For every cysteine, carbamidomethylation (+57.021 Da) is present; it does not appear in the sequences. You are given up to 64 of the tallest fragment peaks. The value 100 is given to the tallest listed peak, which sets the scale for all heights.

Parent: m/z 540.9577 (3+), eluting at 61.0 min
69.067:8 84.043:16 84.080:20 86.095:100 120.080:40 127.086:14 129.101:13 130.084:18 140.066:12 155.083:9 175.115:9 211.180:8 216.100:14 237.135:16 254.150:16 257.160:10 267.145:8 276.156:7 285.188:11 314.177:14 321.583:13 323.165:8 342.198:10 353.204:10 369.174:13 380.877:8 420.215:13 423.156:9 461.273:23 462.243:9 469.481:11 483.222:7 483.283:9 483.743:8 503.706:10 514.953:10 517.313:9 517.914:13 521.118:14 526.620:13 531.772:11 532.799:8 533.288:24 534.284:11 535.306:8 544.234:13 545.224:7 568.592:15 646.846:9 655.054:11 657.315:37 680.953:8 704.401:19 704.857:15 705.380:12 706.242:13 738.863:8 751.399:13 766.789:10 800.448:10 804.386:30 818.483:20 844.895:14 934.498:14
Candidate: KGNDEIFIK[Carbamyl]LGSEK [0.90]
Mods: carbamylation on K9 | Formula: C71H117N19O24 | Error: -0.4 ppm | Intensity explained: 40% | Bonds covered: 7 of 13 | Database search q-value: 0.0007 | Protein match: Hyaluronan/mRNA-binding protein domain-containing protein (L484_024026, W9RPW5) | Precursor neutral mass: 1619.851 Da | Order taken from the database: K1-E5, G11-S12, E13-K14
Fragment ions:
276.156	y2
420.215	y4
533.288	y5
267.145	y5++
704.401	y6
544.234	b5
657.315	b6
804.386	b7
129.101	y1-H2O
130.084	y1-NH3
800.448	y7-NH3
84.043	immonium E-H2O
84.080	immonium K-NH3
86.095	immonium L/I
120.080	immonium F

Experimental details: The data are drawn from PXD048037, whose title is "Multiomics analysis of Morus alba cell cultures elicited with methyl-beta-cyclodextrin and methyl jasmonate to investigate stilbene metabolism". Source organism: Morus alba. Sample details: material: suspension culture cells; extract: total protein, phenol extraction, tryptic digest. Protein digestion was performed with trypsin. Instrument used: 6550 iFunnel Q-TOF LC/MS. Fragmentation used: CID.